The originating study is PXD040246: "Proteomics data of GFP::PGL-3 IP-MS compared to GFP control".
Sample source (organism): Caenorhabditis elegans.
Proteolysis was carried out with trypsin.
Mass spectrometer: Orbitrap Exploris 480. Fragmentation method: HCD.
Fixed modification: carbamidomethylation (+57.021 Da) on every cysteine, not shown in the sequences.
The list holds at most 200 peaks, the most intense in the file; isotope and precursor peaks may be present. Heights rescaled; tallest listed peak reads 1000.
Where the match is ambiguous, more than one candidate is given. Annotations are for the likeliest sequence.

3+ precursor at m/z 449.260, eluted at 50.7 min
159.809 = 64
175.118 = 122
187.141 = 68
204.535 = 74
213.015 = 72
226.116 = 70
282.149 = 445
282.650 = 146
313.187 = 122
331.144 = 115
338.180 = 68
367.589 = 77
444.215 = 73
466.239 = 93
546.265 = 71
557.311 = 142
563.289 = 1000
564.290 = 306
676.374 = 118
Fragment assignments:
m/z 175.118: y(1)
m/z 338.180: y(2)
m/z 466.239: y(3)
m/z 563.289: y(4)
m/z 282.149: y(4)²⁺
m/z 676.374: y(5)
m/z 313.187: b(3)
m/z 557.311: b(5)
m/z 546.265: y(4)-NH3
m/z 226.116: internal PQ
m/z 331.144: internal AQM
m/z 282.650: y(4)²⁺ M+1
m/z 564.290: y(4) M+1
Top hit: IAQMLLLPQYR
Confidence: very strong
Cleavages seen: 7 of 10
Protein match: Histone acetyltransferase type B catalytic subunit (hat-1, Q21484)
Measured neutral mass: 1344.758 Da